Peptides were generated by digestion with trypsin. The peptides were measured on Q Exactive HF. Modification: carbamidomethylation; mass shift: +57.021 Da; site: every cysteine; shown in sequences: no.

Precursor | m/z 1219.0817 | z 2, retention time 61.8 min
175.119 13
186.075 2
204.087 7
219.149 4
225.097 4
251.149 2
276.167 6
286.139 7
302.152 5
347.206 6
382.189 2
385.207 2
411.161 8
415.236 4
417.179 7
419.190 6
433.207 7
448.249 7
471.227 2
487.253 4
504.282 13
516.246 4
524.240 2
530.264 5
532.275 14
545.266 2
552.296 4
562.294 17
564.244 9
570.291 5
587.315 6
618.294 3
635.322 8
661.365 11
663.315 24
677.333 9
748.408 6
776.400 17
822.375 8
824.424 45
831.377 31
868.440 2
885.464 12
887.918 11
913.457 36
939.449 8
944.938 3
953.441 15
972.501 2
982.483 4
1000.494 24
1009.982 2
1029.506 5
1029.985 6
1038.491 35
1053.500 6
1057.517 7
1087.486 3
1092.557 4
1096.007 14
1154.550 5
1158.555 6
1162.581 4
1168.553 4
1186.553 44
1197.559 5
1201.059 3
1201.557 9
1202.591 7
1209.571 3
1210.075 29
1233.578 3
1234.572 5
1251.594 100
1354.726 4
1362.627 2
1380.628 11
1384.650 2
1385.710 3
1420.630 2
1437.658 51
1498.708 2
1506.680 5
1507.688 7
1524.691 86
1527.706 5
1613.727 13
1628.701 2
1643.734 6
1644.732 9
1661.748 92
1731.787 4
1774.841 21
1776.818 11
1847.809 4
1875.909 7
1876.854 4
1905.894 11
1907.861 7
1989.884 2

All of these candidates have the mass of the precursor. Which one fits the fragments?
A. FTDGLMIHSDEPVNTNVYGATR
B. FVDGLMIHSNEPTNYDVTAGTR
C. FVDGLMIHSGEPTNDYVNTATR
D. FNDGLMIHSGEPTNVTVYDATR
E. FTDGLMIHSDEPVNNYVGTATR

The answer is FVDGLMIHSGEPTNDYVNTATR, option C. Ion types: b and y; matched: 3 for A, 19 for B, 35 for C, 3 for D and 5 for E.

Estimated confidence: 99%
Explained peaks:
y1	175.12
a2	219.15
int(HS)	225.10
int(IH)	251.15
y2	276.17
int(DGL)	286.14
int(GLM)	302.15
y3	347.21
int(MIH)	382.19
int(VDGL)	385.21
int(HSGE)	411.16
int(GLMI)	415.24
int(DGLM)	417.18
b4	419.19
y4	448.25
a5	504.28
b5	532.28
y5-NH3	545.27
y5	562.29
a6	635.32
y6	661.37
b6	663.32
a7	748.41
b7	776.40
y15-H2O^2	822.38
y7	824.42
y15^2	831.38
a8	885.46
y16^2	887.92
b8	913.46
y8	939.45
y17-NH3^2	944.94
y17^2	953.44
a9	972.50
b9-H2O	982.48
b9	1000.49
y18^2	1009.98
y19-NH3^2	1029.99
y19^2	1038.49
y9	1053.50
b10	1057.52
y20-NH3^2	1087.49
y20^2	1096.01
y10	1154.55
a11	1158.56
b11-H2O	1168.55
b11	1186.55
prec-H2O^2	1210.08
y11-H2O	1233.58
y11-NH3	1234.57
y11	1251.59
y12-H2O	1362.63
y12	1380.63
b13	1384.65
y13-NH3	1420.63
y13	1437.66
b14	1498.71
y14-H2O	1506.68
y14-H2O+i	1507.69
y14	1524.69
b15	1613.73
y15-H2O	1643.73
y15-NH3	1644.73
y15	1661.75
y16	1774.84
y17	1905.89
b18	1989.88